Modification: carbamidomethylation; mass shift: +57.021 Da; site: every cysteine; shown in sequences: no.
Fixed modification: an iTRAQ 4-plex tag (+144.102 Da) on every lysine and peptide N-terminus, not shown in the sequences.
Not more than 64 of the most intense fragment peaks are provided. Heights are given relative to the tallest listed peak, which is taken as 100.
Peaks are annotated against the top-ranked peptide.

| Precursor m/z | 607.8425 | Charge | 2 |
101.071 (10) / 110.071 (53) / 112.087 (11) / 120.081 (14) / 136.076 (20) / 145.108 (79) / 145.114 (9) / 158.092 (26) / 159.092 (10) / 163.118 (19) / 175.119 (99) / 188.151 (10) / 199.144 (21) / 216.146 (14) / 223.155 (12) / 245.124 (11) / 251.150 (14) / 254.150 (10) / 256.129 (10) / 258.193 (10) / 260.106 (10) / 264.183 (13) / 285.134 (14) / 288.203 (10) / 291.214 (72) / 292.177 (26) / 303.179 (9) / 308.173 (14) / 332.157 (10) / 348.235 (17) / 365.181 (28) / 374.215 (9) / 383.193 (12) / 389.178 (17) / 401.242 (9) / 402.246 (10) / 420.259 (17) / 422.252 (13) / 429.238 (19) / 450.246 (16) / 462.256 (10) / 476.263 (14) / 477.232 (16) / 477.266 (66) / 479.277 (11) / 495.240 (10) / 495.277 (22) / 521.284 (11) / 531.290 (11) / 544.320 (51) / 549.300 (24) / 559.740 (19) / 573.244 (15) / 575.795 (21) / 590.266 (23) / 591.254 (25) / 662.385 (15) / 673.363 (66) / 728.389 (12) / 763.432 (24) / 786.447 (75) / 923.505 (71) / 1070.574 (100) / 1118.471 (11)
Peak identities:
y(1) +R: 175.119
y(3) +QA: 374.215
y(5) +GL: 544.320
y(6) +E: 673.363
y(7) +L: 786.447
y(8) +H: 923.505
y(8)^2: 462.256
b(1) +F: 292.177
b(2) +H: 429.238
b(5) +LEG: 728.389
y(1)-NH3: 158.092
b(7)-H2O^2: 476.263
a(1): 264.183
a(2): 401.242
imm(Q): 101.071
imm(H): 110.071
imm(R-NH3): 112.087
imm(F): 120.081
tag ion: 145.108
Proposed peptide: FHLEGLQAR (prob. 0.99)
Molecular formula: C52[13C]3H87N16[15N]O14
Theoretical neutral mass: 1213.6689 Da
Error: +1.2 ppm
Backbone bonds with an ion: 7 of 8
From protein: Izumo sperm-egg fusion protein 2 (Izumo2, Q9DA16)
Location: 44-52
Residues the ladder does not order: Q7-A8

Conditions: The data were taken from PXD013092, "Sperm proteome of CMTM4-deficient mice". Species of origin: Mus musculus. Sample details: material: sperm; itraq mix: Cmtm4 knockout and wild type. Digestion protease: trypsin. Acquired on Q Exactive.